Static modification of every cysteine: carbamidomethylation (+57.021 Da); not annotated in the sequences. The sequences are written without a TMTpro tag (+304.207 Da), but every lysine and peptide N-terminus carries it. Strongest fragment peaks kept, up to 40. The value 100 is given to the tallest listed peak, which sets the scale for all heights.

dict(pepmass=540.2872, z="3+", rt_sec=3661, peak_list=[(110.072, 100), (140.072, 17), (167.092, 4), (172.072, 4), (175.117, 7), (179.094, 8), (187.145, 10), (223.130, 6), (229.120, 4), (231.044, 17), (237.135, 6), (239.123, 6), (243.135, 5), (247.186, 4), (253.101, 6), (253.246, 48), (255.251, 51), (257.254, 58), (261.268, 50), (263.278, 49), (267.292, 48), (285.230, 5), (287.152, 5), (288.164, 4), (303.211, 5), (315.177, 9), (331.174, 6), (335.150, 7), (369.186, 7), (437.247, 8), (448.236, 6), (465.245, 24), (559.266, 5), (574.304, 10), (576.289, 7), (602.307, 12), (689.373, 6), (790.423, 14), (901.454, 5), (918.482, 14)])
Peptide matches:
1. CHVQTIQLCR - firm
PTMs: only the fixed ones
Monoisotopic mass: 1617.8404 Da
Mass error: -0.4 ppm
Observed mass: 1617.840 Da
Order not shown by the fragments: none
Fragment ions:
175.117 y1
335.150 y2
448.236 y3
576.289 y4
689.373 y5
790.423 y6
918.482 y7
465.245 b1
602.307 b2
559.266 y4-NH3
901.454 y7-NH3
437.247 a1
574.304 a2
110.072 immonium H

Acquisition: Material from Cricetulus griseus was analysed. The enzyme used for digestion was trypsin. The instrument used was timsTOF Pro.